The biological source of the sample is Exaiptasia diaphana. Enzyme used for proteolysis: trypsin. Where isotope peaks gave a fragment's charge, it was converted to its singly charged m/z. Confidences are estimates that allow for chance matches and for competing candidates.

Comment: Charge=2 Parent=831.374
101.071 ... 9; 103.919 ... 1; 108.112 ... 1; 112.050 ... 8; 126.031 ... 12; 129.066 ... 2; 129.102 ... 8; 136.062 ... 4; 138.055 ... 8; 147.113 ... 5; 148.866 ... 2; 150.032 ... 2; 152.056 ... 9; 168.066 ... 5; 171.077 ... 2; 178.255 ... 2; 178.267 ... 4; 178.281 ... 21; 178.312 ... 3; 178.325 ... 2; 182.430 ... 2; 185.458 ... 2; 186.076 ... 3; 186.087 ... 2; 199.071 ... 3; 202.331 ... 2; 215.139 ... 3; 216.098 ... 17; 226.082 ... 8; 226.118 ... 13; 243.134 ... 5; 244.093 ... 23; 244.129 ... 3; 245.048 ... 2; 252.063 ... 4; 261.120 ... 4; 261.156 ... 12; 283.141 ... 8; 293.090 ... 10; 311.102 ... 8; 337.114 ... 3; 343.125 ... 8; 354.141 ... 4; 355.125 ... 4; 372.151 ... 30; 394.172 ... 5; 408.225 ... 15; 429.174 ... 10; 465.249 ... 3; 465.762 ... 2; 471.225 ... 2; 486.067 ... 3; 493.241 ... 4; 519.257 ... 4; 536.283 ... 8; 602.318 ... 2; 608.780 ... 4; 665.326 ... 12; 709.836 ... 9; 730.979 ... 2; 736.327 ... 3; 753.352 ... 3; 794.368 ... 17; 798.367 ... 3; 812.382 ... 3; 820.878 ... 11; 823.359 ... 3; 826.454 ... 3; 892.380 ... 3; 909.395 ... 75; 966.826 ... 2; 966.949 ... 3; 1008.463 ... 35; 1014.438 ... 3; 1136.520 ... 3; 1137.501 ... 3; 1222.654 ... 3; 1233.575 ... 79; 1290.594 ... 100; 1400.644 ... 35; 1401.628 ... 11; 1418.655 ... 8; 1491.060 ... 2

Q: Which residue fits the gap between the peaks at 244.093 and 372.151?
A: With a residue mass of 128.059, glutamine (Q) matches the gap of 128.058.

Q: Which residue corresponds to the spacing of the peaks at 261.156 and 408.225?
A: That is a gap of 147.069, so it matches phenylalanine (F) (residue mass 147.068).

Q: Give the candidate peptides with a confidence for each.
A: NEQGPQVDEEQFNK
Certainty: 0.99

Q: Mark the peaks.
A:
147.113,y1 +K
261.156,y2 +N
408.225,y3 +F
536.283,y4 +Q
665.326,y5 +E
794.368,y6 +E
909.395,y7 +D
1008.463,y8 +V
1136.520,y9 +Q
1233.575,y10 +P
1290.594,y11 +G
1418.655,y12 +Q
709.836,y12(2+)
244.093,b2 +NE
372.151,b3 +Q
429.174,b4 +G
753.352,b7 +PQV
129.102,y1-18
244.129,y2-17
519.257,y4-17
608.780,y10-17(2+)
1400.644,y12-18
1401.628,y12-17
226.082,b2-18
354.141,b3-18
355.125,b3-17
736.327,b7-17
216.098,a2
186.087,int(QG)
226.118,int(PQ)
283.141,int(QGP)
101.071,imm Q